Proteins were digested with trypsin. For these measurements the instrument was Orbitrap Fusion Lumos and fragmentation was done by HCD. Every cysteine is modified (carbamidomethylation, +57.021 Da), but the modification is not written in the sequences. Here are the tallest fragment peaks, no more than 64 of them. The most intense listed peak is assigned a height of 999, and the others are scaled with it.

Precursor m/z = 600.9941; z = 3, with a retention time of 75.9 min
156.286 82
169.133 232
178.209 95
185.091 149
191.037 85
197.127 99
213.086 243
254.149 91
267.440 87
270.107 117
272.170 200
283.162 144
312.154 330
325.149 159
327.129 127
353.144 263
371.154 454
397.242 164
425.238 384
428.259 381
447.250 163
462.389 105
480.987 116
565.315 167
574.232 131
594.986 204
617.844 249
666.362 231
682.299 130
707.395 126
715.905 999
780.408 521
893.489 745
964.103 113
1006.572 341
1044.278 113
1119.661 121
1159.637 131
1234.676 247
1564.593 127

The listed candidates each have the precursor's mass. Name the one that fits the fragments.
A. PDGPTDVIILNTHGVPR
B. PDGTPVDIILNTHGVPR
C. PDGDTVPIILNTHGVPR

B, PDGTPVDIILNTHGVPR. Tally of matched b and y ions: 13 for A, 17 for B and 13 for C.

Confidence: 99%
Peak labels: 169.13 = internal PV-CO; 185.09 = a2; 197.13 = internal PV; 213.09 = b2; 254.15 = internal GVP; 270.11 = b3; 272.17 = y2; 283.16 = y5²⁺; 312.15 = internal PVD; 353.14 = b4-H2O; 371.15 = b4; 425.24 = internal PVDI; 428.26 = y4; 447.25 = y8²⁺; 565.32 = y5; 594.99 = precursor-H2O³⁺; 617.84 = y11²⁺; 666.36 = y6; 682.30 = b7; 707.40 = y13-NH3²⁺; 715.91 = y13²⁺; 780.41 = y7; 893.49 = y8; 1006.57 = y9; 1119.66 = y10; 1234.68 = y11